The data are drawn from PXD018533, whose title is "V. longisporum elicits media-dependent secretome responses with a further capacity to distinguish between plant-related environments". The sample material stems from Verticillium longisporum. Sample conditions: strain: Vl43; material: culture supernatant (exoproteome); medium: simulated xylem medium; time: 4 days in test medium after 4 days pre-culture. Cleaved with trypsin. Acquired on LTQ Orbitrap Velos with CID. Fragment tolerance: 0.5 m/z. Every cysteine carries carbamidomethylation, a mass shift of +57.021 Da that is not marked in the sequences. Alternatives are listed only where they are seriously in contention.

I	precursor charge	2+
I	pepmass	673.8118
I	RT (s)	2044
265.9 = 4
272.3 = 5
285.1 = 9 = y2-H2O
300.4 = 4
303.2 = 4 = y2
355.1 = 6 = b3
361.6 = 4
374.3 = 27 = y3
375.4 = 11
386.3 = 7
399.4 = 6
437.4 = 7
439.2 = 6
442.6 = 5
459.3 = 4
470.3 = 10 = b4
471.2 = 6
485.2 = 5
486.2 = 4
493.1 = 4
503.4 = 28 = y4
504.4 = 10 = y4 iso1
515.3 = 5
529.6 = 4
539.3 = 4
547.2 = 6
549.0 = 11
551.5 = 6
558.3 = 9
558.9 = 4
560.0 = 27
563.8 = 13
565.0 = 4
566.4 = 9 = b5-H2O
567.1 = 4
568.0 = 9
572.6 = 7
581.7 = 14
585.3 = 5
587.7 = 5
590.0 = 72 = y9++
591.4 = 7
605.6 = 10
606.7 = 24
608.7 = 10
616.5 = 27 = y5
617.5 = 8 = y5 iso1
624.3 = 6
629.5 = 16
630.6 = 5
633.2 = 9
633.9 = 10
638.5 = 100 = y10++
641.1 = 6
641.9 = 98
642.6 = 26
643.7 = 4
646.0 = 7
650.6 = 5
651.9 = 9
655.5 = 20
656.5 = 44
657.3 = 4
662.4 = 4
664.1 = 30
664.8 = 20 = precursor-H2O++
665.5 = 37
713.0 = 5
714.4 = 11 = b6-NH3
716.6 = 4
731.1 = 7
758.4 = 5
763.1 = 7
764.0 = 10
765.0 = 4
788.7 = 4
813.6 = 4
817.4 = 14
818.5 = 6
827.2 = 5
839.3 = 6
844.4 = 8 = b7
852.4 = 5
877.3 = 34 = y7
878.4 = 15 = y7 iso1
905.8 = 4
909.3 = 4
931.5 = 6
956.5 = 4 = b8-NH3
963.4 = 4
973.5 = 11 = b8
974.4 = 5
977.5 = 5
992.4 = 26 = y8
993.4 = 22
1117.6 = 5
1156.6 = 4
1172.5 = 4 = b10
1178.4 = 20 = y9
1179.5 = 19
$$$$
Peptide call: APWDNM[+15.9949]LEAQR (very high)
Modified residues: oxidation on M6
Precursor error: +0.4 ppm
Share of listed intensity explained: 37%
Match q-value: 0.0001
Neutral mass: 1345.609 Da